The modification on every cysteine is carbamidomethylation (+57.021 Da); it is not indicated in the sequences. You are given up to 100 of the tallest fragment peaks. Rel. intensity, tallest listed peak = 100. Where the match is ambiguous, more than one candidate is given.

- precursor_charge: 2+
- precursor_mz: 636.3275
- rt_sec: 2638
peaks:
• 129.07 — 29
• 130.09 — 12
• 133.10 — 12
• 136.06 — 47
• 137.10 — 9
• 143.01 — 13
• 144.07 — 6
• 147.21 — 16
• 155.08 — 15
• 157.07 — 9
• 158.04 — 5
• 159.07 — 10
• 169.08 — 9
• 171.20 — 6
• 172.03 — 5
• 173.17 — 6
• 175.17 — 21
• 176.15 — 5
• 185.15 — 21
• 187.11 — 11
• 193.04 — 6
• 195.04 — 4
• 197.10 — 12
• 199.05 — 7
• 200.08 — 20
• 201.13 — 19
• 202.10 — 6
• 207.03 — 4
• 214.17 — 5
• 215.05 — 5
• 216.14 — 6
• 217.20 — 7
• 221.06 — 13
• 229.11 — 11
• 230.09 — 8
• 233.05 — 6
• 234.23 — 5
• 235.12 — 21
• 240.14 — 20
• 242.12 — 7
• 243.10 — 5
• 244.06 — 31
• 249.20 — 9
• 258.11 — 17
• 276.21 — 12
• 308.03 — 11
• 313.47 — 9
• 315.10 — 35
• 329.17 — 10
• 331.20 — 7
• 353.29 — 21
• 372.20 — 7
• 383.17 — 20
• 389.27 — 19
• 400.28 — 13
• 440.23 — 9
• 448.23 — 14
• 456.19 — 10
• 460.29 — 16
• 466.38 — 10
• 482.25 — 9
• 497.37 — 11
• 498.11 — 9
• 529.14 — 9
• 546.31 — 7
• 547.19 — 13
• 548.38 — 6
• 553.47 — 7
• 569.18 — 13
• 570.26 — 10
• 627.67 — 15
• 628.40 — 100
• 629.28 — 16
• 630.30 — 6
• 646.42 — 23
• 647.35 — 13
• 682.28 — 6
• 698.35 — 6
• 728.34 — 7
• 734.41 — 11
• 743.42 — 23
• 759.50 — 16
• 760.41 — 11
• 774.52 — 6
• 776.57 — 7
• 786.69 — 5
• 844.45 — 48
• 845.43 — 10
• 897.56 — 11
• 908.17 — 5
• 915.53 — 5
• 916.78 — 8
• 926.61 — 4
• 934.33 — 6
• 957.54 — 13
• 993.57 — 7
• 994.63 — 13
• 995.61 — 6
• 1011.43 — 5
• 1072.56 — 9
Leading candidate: AGADLTDPAAIEK
Posterior probability: 99%
Molecular formula: C54H90N14O21
Calculated mass: 1270.6405 Da
Share of listed intensity explained: 31%
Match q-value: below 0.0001
From protein: Cytidylate kinase (cmk, A0QYQ0)
Position in protein: 49-61
Organism: Mycolicibacterium smegmatis
Measured neutral mass: 1270.640 Da
Residues the ladder does not order: A1-G2, P8-A9
Ion assignments: 129.07: b2, 147.21: y1, 200.08: b3, 258.11: y2-H2O, 276.21: y2, 315.10: b4, 389.27: y3, 400.28: a5, 460.29: y4, 628.40: y6, 629.28: y6 13C, 743.42: y7, 844.45: y8, 845.43: y8 13C, 957.54: y9, 1072.56: y10

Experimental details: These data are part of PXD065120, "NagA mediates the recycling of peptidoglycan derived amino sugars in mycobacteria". organism=Mycolicibacterium smegmatis. Conditions of this sample: material: whole cells; medium: Middlebrook 7H9; time: mid-exponential phase (OD600 0.8); genotype: nagA deletion mutant. Proteolysis was carried out with trypsin. For these measurements the instrument was Orbitrap Fusion. Fragment masses are of low resolution, good to about 0.5 m/z.